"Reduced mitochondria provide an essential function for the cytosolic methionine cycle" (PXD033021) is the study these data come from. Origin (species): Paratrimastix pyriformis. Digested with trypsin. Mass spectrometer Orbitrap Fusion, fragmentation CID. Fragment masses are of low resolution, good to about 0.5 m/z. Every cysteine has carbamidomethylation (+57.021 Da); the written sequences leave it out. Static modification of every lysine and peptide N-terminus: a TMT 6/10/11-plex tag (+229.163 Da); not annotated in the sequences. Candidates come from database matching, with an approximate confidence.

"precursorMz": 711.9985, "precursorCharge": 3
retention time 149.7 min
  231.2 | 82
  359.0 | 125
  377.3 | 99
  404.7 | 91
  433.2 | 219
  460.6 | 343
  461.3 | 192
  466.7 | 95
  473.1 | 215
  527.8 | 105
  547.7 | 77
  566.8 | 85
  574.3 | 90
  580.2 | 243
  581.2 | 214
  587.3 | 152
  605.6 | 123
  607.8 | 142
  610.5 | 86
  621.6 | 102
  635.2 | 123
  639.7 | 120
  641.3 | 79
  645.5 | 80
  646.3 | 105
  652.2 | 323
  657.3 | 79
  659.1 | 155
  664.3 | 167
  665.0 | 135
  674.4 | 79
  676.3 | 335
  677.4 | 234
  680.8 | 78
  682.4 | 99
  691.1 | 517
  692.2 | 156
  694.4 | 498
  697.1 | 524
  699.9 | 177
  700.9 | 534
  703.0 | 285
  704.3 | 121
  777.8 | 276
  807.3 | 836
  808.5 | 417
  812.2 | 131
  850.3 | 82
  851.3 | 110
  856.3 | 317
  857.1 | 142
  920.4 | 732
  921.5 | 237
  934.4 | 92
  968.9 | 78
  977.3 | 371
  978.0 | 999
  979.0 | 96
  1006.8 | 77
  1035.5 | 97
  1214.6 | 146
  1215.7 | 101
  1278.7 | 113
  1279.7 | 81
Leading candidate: FLGEMIDDQFEFHNY - 0.99
Intensity explained: 38%
Cleavages seen: 9 of 14
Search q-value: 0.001
Residues whose order the peaks leave open: L2-E4, D8-Q9, F10-E11, H13-N14
Identified fragments: 433.2 is y3, 580.2 is y4, 856.3 is y6, 607.8 is y9^2, 664.3 is y10^2, 377.3 is b1, 676.3 is b4, 807.3 is b5, 1035.5 is b7, 1278.7 is b9, 639.7 is b9^2, 777.8 is b11^2, 851.3 is b12^2, 977.3 is b14^2, 566.8 is b8-H2O^2, 704.3 is b10-H2O^2, 968.9 is b14-NH3^2, 920.4 is b6 or b13^2, 808.5 is b5+i, 857.1 is y6+i, 1279.7 is b9+i